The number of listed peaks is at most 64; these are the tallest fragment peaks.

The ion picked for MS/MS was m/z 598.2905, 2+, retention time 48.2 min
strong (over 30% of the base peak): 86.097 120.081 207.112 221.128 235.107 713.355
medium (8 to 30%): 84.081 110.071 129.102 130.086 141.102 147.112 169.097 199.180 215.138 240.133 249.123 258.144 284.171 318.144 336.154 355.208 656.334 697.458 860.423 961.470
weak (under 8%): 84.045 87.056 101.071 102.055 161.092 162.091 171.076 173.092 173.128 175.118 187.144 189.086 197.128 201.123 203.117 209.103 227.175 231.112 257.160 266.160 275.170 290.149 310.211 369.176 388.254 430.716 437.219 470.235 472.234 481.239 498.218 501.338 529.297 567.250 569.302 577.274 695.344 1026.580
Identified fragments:
y1 +K 147.112
y2 +H 284.171
y3 +A 355.208
y4 +D 470.235
y5 +V 569.302
y6 +S 656.334
y7 +G 713.355
y8 +F 860.423
y8(2+) 430.716
y9 +T 961.470
y9(2+) 481.239
b2 +SF 235.107
b3 +T 336.154
y1-H2O 129.102
y1-NH3 130.086
y2-H2O 266.160
y7-H2O 695.344
y9-H2O(2+) 472.234
b3-H2O 318.144
a2 207.112
internal AH 209.103
internal FT-CO 221.128
internal FT-H2O 231.112
internal FT 249.123
imm K-NH3 84.081
imm H 110.071
imm F 120.081
Putative IDs: {"SFTFGSVDAHK": "99%"}
PTMs: none | Molecular formula: C54H78N14O17 | Error: -0.4 ppm | Intensity explained: 62% | Protein: Dipeptidyl peptidase 3 (DPP3, A0A671VIP8) | Location: 281-291 | Precursor neutral mass: 1194.566 Da | Order not shown by the fragments: S1-F2

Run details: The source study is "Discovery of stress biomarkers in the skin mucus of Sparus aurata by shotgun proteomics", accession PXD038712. organism=Sparus aurata. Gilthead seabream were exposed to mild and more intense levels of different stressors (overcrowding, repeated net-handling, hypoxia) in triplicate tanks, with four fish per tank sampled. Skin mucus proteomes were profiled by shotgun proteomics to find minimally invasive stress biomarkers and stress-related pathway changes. Experimental condition: material: skin mucus; treatment: hypoxia. The proteins underwent trypsin digestion. The instrument used was Q Exactive.